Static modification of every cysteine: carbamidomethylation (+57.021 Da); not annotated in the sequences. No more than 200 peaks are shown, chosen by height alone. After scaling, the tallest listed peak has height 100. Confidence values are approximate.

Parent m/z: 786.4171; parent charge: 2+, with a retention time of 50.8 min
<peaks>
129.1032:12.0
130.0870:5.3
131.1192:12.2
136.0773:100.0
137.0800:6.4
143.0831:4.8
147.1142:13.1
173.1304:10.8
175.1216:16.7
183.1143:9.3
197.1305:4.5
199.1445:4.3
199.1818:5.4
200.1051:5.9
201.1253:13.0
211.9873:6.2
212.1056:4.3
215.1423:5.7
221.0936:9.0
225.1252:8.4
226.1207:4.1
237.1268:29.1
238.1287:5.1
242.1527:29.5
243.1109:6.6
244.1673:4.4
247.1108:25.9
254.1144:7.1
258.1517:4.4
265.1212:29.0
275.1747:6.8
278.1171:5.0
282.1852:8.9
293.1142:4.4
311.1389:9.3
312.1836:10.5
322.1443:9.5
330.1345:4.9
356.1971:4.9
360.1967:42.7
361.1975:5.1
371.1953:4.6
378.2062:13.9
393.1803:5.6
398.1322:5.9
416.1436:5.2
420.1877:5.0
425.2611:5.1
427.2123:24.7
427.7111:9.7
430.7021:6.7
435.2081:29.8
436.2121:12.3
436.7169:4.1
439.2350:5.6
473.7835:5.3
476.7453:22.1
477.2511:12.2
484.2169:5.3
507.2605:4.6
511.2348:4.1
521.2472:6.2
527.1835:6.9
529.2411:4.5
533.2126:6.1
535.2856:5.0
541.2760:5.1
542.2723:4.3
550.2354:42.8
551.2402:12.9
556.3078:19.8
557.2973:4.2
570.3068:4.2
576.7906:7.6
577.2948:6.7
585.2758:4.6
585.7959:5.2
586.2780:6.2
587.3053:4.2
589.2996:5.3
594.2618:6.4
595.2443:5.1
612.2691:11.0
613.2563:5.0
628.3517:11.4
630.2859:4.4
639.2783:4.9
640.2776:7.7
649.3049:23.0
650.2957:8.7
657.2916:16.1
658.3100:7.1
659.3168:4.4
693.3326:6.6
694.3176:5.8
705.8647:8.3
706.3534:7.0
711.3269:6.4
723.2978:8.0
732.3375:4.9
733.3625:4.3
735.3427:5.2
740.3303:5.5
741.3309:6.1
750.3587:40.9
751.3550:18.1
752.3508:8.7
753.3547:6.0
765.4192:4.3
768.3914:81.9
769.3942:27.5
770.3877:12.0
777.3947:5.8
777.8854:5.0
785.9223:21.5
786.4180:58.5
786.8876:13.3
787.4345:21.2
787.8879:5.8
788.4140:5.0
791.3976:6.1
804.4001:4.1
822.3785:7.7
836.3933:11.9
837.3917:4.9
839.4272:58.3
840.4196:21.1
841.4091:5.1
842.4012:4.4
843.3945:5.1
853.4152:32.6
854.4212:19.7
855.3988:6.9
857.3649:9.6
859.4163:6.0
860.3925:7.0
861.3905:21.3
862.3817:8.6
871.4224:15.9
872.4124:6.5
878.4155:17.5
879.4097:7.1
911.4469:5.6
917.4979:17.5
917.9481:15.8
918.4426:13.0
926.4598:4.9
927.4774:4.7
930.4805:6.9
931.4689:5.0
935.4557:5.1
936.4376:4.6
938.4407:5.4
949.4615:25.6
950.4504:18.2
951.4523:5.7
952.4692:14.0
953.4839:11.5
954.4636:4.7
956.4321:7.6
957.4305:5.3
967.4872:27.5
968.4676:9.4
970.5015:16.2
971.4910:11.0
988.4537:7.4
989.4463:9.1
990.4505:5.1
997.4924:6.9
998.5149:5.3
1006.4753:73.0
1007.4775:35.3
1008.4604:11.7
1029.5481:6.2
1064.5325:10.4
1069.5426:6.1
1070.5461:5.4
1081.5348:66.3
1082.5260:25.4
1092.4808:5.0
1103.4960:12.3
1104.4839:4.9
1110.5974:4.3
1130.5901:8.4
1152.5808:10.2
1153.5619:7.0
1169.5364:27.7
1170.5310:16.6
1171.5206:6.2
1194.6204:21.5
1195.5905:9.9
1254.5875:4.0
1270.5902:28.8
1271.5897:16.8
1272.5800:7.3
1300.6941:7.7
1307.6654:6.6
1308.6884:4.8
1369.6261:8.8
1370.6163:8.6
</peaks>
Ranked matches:
* YTLLNQAPDMLHR, probability 99%
Modifications: none
Formula: C69H110N20O20S
Precursor error: +17.2 ppm
Explained intensity: 25%
Cleavages seen: 9 of 12
Precursor neutral mass: 1570.820 Da
Annotated peaks:
* 175.1216 = y1
* 312.1836 = y2
* 556.3078 = y4
* 768.3914 = y6
* 839.4272 = y7
* 967.4872 = y8
* 1081.5348 = y9
* 1194.6204 = y10
* 265.1212 = b2
* 378.2062 = b3
* 589.2996 = y10-NH3++
* 247.1108 = b2-H2O
* 360.1967 = b3-H2O
* 998.5149 = b9-H2O
* 237.1268 = a2
* 356.1971 = LNQ internal
* 136.0773 = imm Y
* 137.0800 = imm Y iso1
* 238.1287 = a2 iso1
* 361.1975 = b3-H2O iso1
* 769.3942 = y6 iso1

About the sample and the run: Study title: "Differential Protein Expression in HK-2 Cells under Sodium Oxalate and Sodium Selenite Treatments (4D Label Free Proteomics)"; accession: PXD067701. The sample was prepared from Homo sapiens. Conditions of this sample: strain: HK-2; material: cells. Digestion: trypsin. The instrument in this experiment was Q Exactive; ions were fragmented by HCD.